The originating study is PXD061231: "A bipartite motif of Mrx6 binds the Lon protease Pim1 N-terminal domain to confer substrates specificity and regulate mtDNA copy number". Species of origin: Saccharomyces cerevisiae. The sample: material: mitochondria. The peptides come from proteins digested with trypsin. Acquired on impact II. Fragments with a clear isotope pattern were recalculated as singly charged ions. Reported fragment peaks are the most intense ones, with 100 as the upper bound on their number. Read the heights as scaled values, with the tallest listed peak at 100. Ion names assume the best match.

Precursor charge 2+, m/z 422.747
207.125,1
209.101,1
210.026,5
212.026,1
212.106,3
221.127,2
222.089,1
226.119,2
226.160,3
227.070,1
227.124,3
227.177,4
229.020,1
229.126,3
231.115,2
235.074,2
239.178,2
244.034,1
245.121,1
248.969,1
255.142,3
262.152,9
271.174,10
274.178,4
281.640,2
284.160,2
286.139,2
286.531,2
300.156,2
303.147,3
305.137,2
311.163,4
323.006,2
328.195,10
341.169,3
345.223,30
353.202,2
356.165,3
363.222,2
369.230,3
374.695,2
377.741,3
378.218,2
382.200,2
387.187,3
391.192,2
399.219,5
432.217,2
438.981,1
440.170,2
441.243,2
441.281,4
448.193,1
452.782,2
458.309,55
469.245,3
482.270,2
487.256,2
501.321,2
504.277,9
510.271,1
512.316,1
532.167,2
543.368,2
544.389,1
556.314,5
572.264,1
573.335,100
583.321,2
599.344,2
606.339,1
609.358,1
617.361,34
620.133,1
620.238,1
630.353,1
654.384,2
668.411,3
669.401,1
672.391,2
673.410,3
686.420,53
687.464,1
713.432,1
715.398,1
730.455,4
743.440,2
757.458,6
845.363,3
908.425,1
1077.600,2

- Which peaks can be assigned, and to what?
  271.174: y2-NH3, 286.139: internal DIG, 300.156: internal ALD, 328.195: y3-NH3, 345.223: y3, 387.187: b4, 441.281: y4-NH3, 458.309: y4, 556.314: y5-NH3, 573.335: y5, 668.411: y6-H2O, 686.420: y6, 757.458: y7

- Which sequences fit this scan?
  #1 SALDIGIR (prob. 99%)

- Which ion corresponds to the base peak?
  Ion: y5. m/z: 573.335. Corresponds to the last 5 residues (DIGIR), charge 1+.

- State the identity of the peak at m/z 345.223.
  The peak at m/z 345.223 belongs to y3, i.e. the last 3 residues (GIR), charge 1+.